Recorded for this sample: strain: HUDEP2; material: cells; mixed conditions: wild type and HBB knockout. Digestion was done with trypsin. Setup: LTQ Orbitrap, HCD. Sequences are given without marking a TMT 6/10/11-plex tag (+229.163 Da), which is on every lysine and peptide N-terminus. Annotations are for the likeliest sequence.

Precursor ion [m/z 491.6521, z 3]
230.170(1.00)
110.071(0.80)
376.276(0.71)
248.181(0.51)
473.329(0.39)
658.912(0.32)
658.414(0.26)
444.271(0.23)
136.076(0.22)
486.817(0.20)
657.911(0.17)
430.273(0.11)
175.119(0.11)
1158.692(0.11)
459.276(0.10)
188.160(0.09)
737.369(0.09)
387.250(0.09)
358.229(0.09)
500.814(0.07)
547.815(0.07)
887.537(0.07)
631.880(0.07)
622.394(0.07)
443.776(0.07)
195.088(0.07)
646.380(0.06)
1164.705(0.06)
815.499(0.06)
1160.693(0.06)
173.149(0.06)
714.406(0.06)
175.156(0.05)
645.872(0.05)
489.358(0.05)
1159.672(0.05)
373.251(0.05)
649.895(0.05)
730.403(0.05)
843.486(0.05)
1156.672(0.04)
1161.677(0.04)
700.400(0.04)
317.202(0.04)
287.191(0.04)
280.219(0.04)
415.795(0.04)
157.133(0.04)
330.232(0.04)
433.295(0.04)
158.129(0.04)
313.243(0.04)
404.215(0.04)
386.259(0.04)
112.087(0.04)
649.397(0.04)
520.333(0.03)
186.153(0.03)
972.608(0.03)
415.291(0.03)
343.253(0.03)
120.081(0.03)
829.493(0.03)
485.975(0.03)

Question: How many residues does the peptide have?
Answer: Number of residues: 7.

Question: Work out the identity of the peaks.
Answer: y_1 +K = 376.276, y_2 +P = 473.329, y_5 +ENL = 829.493, b_1 +G = 287.191, b_3^2 +KE = 387.250, b_4 +N = 887.537, b_4^2 = 444.271, b_5^2 +L = 500.814, precursor-17^3 = 485.975, whole tag = 230.170

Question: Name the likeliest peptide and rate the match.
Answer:
1) GKENLPK [99%]

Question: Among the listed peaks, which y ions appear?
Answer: y1, y2 and y5.

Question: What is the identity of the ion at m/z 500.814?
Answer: m/z 500.814 is labelled b_5^2, which refers to the first 5 residues (GKENL), charge 2+.